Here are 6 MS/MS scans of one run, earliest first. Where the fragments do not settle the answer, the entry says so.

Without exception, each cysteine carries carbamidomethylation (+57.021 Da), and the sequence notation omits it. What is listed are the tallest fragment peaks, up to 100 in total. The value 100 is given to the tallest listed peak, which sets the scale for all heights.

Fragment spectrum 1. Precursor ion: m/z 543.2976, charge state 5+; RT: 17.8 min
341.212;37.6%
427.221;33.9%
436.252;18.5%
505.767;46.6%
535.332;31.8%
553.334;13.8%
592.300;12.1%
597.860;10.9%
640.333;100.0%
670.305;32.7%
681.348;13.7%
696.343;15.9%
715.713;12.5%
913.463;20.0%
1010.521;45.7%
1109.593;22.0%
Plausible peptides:
1) EVKPVPTKPVTQEPTAPKEDEAPPK (confidence 60%)
2) anything else (confidence 40%)
Annotated peaks: 341.212 is y3 | 913.463 is y8 | 1010.521 is y9 | 505.767 is y9++ | 640.333 is y12++ | 427.221 is y12+++ | 553.334 is b5 | 696.343 is y13-NH3++ | 436.252 is b4-H2O | 535.332 is b5-H2O | 670.305 is int(PKEDEA)

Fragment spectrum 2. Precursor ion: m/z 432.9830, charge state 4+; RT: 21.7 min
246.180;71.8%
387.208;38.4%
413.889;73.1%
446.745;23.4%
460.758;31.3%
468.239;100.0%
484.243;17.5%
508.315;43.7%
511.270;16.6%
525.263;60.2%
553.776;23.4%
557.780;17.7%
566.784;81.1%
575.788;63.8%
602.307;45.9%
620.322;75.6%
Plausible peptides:
1) AHKDLAHFETAYVVK (confidence 90%)
Annotated peaks: 246.180 is y2 | 508.315 is y4 | 387.208 is b7++ | 525.263 is b9++ | 575.788 is b10++ | 566.784 is b10-H2O++ | 602.307 is b11-H2O++

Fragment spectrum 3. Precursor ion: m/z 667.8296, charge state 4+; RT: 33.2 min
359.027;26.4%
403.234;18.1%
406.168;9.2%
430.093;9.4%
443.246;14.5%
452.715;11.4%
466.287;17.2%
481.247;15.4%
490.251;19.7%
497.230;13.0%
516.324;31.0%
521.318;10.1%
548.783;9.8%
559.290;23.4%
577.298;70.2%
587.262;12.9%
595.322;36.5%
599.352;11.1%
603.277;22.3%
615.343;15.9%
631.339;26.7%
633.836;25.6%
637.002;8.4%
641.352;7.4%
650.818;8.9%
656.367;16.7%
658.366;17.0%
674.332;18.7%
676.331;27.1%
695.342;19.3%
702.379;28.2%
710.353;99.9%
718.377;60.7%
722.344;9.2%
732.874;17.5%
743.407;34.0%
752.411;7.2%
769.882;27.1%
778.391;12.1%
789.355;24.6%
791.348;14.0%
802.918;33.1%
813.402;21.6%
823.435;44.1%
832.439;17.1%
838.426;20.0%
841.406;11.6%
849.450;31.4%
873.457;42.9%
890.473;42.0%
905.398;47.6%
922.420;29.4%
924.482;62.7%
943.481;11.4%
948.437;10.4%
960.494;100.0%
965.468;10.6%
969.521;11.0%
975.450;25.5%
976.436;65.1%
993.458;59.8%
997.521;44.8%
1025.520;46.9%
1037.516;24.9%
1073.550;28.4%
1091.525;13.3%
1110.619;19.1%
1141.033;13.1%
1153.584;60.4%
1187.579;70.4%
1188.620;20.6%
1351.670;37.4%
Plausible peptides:
1) QLQHWDGGAPNLYDISGSAHFINK (confidence 90%)
Annotated peaks: 521.318 is y4 | 658.366 is y5 | 873.457 is y8 | 960.494 is y9 | 1188.620 is y11 | 1351.670 is y12 | 676.331 is y12++ | 732.874 is y13++ | 838.426 is y15++ | 559.290 is y15+++ | 922.420 is b8 | 993.458 is b9 | 497.230 is b9++ | 841.406 is b23+++ | 641.352 is y5-NH3 | 943.481 is y9-NH3 | 1141.033 is y21-H2O++ | 490.251 is b4-NH3 | 791.348 is b6-NH3 | 905.398 is b8-NH3 | 452.715 is b8-H2O++ | 975.450 is b9-H2O | 976.436 is b9-NH3 | 650.818 is b12-NH3++ | 789.355 is b14-H2O++ | 965.468 is a9 | 603.277 is int(PNLYD)

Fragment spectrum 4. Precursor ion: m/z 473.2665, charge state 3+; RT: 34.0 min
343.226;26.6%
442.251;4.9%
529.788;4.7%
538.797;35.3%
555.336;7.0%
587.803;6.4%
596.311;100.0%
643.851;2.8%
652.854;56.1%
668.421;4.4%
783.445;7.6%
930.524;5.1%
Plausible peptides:
1) LLDEFDLLQRR (confidence 90%)
Annotated peaks: 343.226 is y5++ | 538.797 is y8++ | 596.311 is y9++ | 652.854 is y10++ | 442.251 is y3-NH3 | 555.336 is y4-NH3 | 668.421 is y5-NH3 | 783.445 is y6-NH3 | 930.524 is y7-NH3 | 529.788 is y8-H2O++ | 587.803 is y9-NH3++ | 643.851 is y10-H2O++

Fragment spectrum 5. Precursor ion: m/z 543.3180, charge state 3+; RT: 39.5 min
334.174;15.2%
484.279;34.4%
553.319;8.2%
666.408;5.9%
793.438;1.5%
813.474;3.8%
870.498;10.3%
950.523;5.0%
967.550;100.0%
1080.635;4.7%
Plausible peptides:
1) TLGYLIPGFLHLQR (confidence 90%)
Annotated peaks: 553.319 is y4 | 666.408 is y5 | 813.474 is y6 | 870.498 is y7 | 967.550 is y8 | 484.279 is y8++ | 1080.635 is y9 | 950.523 is y8-NH3

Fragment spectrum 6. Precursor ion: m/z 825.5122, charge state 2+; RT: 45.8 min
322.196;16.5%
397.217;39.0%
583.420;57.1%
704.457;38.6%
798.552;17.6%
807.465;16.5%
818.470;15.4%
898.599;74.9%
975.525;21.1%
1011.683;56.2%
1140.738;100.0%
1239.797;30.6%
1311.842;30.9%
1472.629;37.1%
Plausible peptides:
1) ELPAVELTTLPLILK (confidence 90%)
Annotated peaks: 583.420 is y5 | 898.599 is y8 | 1011.683 is y9 | 1140.738 is y10 | 1239.797 is y11 | 704.457 is y13++

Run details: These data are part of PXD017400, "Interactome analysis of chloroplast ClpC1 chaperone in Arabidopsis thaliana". The sample is from Arabidopsis thaliana. Conditions of this sample: material: rosette leaf, StrepTactin affinity eluate. The digestion used trypsin. Mass spectrometer: Q Exactive.